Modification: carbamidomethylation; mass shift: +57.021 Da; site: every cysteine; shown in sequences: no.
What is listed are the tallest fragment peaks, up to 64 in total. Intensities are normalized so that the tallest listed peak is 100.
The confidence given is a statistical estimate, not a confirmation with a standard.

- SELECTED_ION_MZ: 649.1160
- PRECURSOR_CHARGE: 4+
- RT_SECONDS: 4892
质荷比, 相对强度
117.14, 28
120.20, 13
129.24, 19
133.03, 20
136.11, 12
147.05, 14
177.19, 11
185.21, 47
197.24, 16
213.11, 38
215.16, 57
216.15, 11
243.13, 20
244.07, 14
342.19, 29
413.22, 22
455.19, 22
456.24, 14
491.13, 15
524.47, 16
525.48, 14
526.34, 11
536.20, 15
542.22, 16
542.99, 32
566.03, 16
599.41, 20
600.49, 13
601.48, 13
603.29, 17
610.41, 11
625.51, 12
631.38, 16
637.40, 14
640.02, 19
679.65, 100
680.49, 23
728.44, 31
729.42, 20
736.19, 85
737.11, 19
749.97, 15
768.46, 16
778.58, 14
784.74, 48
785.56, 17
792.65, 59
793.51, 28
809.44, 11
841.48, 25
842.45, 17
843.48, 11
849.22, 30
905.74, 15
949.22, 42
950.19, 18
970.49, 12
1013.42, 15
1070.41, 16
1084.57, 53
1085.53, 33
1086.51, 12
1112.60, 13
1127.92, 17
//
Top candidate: EIPDEISILLLGVAHFKGQWVTK - very high
Chemical formula: C122H193N29O33 | Backbone bonds with an ion: 12 of 22 | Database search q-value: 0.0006 | Source protein: Pigment epithelium-derived factor (SERPINF1, P36955) | Position in protein: 198-220 | Protein's organism: Homo sapiens | Precursor neutral mass: 2592.435 Da | Order not shown by the fragments: E1-I2, E5-I6, G12-V13, A14-W20, V21-T22
Labelled peaks: 147.05 [y1] | 601.48 [y10^2] | 679.65 [y12^2] | 736.19 [y13^2] | 491.13 [y13^3] | 792.65 [y14^2] | 849.22 [y15^2] | 905.74 [y16^2] | 949.22 [y17^2] | 1070.41 [y19^2] | 1127.92 [y20^2] | 784.74 [y21^3] | 243.13 [b2] | 455.19 [b4] | 749.97 [b20^3] | 1112.60 [y9-18] | 215.16 [a2] | 120.20 [F immonium]

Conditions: Source organism: Homo sapiens. Conditions of this sample: material: cerebrospinal fluid. Enzyme: trypsin. Instrument: Orbitrap Fusion Lumos (fragmentation by HCD). Fragments were measured at unit resolution, so match them within 0.5 m/z.